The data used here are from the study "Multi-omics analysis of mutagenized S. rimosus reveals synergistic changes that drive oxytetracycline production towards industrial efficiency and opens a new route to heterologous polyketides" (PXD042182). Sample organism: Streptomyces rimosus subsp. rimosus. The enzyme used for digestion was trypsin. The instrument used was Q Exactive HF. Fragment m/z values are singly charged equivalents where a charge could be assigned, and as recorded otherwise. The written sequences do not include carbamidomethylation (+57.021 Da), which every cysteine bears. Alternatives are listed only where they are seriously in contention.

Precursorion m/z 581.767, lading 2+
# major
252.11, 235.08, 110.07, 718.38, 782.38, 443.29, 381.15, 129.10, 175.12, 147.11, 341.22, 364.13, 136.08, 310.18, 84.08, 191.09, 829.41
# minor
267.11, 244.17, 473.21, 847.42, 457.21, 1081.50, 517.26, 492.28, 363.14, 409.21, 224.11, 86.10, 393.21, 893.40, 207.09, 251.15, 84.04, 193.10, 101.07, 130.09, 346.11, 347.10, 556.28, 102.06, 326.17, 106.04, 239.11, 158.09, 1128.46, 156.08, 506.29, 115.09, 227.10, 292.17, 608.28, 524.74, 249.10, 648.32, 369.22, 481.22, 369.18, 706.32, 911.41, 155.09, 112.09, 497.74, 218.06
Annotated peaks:
ion	m/z
Imm-E-H2O	84.04
Imm-K-NH3	84.08
Imm-E	102.06
Imm-H	110.07
y1-H2O	129.10
y1-NH3	130.09
Imm-Y	136.08
y1	147.11
a2	224.11
int EP	227.10
b2-NH3	235.08
int HE-CO	239.11
int HE-H2O	249.10
b2	252.11
int HE	267.11
y2-H2O	292.17
y2	310.18
int PEV	326.17
b3-H2O	363.14
b3-NH3	364.13
b3	381.15
y3-CH4SO	393.21
y3	457.21
int PEVM[Oxidation]	473.21
y4-CH4SO	492.28
y8 2+	524.74
y4	556.28
b6	706.32
y6-CH4SO	718.38
y6	782.38
y7-CH4SO	847.42
y7-H2O	893.40
y7	911.41
Peptide: NHEPEVM[Oxidation]YK [strong]
Modifications: oxidation on M7 | Explained intensity: 69% | Bonds covered: 7 of 8 | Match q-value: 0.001 | From protein: Aspartate--tRNA ligase (aspS, A0ABY3Z2Y7) | Location: 488-496 | Organism: Streptomyces rimosus | Order not fixed by the main ion series: P4-E5